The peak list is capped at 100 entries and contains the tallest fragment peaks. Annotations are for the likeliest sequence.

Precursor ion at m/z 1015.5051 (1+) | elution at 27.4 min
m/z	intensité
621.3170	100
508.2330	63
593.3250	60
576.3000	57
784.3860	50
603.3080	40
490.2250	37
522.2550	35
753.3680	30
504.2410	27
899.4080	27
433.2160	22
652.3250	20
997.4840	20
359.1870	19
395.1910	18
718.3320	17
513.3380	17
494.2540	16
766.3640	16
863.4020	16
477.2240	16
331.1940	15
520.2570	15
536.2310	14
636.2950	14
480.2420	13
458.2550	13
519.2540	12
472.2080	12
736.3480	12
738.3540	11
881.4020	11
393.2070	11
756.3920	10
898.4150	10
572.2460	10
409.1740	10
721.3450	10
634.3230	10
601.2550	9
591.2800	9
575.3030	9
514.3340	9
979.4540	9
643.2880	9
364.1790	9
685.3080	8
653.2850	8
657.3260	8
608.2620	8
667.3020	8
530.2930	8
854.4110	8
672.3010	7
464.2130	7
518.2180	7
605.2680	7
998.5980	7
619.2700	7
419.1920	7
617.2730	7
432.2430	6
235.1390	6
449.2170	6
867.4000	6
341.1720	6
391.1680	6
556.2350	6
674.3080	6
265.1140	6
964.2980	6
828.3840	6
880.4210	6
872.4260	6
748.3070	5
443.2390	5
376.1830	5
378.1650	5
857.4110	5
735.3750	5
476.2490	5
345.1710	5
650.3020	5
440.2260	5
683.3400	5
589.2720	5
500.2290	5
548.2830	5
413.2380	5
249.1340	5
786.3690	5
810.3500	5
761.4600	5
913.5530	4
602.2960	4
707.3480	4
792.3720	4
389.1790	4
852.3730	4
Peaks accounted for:
a2	235.1390
internal TSGI	359.1870
b3	364.1790
y3	395.1910
b4-H2O	433.2160
a5	480.2420
b5-H2O	490.2250
b5	508.2330
a6	593.3250
b6-H2O	603.3080
b6	621.3170
y6-H2O	634.3230
y6	652.3250
y7-H2O	735.3750
y7-NH3	736.3480
y7	753.3680
a7	756.3920
b7-H2O	766.3640
b7	784.3860
b8-H2O	880.4210
b8-NH3	881.4020
b8	898.4150
y8-NH3	899.4080
p-H2O	997.4840
Top hit: VYTSGIYNV
Match confidence: almost certain
PTMs: none; Calculated monoisotopic mass: 1014.5022 Da; Precursor error: -4.3 ppm; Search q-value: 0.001; From protein: Tensin-3 (TNS3, Q68CZ2); Protein positions: 210-218

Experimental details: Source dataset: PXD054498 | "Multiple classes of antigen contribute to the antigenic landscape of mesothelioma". organism=Homo sapiens. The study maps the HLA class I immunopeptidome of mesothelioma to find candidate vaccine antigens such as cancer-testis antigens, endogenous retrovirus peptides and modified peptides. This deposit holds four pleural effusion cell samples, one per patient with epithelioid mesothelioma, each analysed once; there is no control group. Experimental condition: material: pleural effusion cells; clinical group: epithelioid malignant pleural mesothelioma; extract: HLA class I peptides (W6/32 immunoprecipitation). No protease was added before measurement. Source instrument: Bruker Daltonics timsTOF series.